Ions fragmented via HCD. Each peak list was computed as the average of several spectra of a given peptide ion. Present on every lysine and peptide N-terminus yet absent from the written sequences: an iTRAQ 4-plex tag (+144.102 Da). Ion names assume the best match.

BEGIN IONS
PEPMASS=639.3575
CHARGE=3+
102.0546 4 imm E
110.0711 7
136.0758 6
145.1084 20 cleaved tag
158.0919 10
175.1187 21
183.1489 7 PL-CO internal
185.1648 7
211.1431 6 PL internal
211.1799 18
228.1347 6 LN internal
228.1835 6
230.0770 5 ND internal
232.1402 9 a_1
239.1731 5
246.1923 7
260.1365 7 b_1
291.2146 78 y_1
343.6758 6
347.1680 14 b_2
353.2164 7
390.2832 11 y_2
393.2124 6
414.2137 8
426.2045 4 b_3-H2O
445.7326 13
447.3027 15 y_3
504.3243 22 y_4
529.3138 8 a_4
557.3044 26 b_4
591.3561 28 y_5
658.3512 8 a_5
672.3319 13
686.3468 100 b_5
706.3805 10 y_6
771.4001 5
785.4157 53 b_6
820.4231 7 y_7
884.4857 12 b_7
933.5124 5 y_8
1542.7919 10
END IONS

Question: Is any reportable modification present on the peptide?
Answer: No, there is none to report.

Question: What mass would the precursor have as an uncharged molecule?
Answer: First m/z − 1.00728, then × 3: 1915.051 Da.

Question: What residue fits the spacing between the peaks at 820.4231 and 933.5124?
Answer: The difference is 113.0893, which corresponds to leucine or isoleucine (L/I), residue mass 113.0841.

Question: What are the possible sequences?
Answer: DSPLEVVVLNDSGGVK
Est. probability: 0.99

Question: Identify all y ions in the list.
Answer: y1, y2, y3, y4, y5, y6, y7 and y8.

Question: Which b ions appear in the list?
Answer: b1, b2, b4, b5, b6 and b7.

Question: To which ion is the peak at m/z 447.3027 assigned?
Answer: Ion y_3 is the peak at m/z 447.3027: the last 3 residues (GVK), charge 1+.